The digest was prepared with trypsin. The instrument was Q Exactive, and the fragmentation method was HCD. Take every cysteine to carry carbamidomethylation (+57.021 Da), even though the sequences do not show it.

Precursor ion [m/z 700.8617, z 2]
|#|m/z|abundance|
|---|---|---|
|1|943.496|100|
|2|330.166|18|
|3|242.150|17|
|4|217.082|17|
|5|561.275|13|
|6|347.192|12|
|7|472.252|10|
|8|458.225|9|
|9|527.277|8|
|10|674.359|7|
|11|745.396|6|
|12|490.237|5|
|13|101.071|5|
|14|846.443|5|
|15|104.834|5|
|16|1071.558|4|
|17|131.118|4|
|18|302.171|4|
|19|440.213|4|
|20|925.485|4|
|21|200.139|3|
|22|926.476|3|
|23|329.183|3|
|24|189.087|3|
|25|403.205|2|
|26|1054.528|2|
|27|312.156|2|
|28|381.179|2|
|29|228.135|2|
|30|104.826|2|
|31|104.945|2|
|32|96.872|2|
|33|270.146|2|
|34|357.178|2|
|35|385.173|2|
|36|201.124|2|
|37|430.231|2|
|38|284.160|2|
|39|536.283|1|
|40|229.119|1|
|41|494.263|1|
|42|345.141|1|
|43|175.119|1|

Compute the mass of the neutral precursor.
Subtract 1.00728 from the m/z and multiply the result by 2: 1399.709 Da.

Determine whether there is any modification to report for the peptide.
No, none to report.

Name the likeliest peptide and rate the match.
TDLQPTAIASGGNR
Posterior probability: 99%

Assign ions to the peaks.
943.496 y10 | 330.166 b3 | 242.150 int. LQ | 217.082 b2 | 561.275 y6 | 472.252 y10(2+) | 458.225 b4 | 527.277 y11-H2O(2+) | 674.359 y7 | 745.396 y8 | 490.237 y5 | 101.071 immonium Q | 846.443 y9 | 1071.558 y11 | 302.171 a3 | 440.213 b4-H2O | 925.485 y10-H2O | 926.476 y10-NH3 | 329.183 int. IASG | 189.087 a2 | 403.205 y4 | 1054.528 y11-NH3 | 312.156 b3-H2O | 270.146 int. PTA | 357.178 int. DLQ | 201.124 int. DL-CO | 430.231 a4 | 536.283 y11(2+) | 229.119 int. DL | 175.119 y1